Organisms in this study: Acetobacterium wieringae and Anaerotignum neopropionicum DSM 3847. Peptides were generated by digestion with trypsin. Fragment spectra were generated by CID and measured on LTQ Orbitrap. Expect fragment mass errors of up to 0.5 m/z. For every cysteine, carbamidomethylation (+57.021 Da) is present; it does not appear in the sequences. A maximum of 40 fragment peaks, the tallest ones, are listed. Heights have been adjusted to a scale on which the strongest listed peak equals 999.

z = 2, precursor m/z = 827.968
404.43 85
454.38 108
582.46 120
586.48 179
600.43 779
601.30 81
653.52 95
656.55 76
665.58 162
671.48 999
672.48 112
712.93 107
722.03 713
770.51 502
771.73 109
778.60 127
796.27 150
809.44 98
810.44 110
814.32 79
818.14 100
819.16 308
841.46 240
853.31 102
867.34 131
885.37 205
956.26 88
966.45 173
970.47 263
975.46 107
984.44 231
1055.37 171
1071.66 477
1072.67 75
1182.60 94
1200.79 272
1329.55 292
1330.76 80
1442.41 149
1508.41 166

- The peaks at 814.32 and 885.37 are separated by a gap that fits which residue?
  The residue mass of alanine (A) is 71.04, which matches the gap of 71.05.

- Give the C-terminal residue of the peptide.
  Lysine [K].

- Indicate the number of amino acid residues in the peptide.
  The peptide is 15 residues long.

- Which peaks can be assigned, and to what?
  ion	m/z
y5	600.43
y5+i	601.30
y12-18^2	656.55
y12^2	665.58
y6	671.48
y6+i	672.48
y13-18^2	712.93
y13^2	722.03
y7	770.51
y14^2	778.60
b7-18	796.27
b7	814.32
precursor-18^2	819.16
y8	841.46
b8-18	867.34
b8	885.37
b9-18	966.45
y9	970.47
b9	984.44
b10	1055.37
y10	1071.66
y10+i	1072.67
y11-18	1182.60
y11	1200.79
y12	1329.55

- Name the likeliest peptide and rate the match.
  {"VLIEETEAVAPVKEK": "almost certain"}

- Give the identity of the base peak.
  Peak at m/z 671.48, assigned y6: the last 6 residues (APVKEK), charge 1+.